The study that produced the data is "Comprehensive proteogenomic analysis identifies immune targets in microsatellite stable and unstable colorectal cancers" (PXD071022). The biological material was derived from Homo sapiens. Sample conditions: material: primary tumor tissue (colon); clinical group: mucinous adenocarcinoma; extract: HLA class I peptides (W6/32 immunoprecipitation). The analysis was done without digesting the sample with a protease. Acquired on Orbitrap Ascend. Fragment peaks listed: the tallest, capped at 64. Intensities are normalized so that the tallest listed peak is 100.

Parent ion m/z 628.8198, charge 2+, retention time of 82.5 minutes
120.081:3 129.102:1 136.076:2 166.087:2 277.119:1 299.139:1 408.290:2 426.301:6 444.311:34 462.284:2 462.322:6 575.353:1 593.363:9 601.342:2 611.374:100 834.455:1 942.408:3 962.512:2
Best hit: KPGIFYQQEF
Match probability: 90%
Other possibilities: none found
Chemical formula: C61H85N13O16
Monoisotopic mass: 1255.6237 Da
Precursor error: +1.1 ppm
Backbone bonds with an ion: 3 of 9
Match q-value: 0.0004
Protein: Centrosome-associated protein ALMS1 (ALMS1, Q8TCU4)
Protein's organism: Homo sapiens
Observed mass: 1255.625 Da
Annotation: 120.081: immonium F, 136.076: immonium Y, 166.087: y1, 277.119: y2-H2O, 834.455: b7, 962.512: b8